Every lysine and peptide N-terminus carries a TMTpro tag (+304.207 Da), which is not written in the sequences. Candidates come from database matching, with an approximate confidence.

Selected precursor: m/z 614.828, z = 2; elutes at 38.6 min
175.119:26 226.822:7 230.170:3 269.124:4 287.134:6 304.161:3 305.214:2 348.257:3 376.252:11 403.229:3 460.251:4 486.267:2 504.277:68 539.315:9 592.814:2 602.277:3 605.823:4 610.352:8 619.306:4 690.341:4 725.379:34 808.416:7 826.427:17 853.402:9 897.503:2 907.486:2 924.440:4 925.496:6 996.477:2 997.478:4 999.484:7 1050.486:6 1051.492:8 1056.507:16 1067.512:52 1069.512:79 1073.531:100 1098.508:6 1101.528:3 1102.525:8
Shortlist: {"AYADTVER": "confident"}
Calculated mass: 1227.6420 Da | Observed mass: 1227.641 Da
Peak annotations: 504.277: y4; 725.379: b4; 175.119: y1; 826.427: b5; 376.252: b1; 853.402: y7; 539.315: b2; 610.352: b3; 808.416: b5-H2O; 925.496: b6; 287.134: y2-NH3; 690.341: y6; 619.306: y5; 605.823: parent-H2O^2; 403.229: y3; 304.161: y2; 348.257: a1; 602.277: y5-NH3; 907.486: b6-H2O; 305.214: tag ion; 486.267: y4-H2O; 897.503: a6

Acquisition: Protease for the digest: trypsin. Tandem mass spectra were obtained on Orbitrap Fusion Lumos.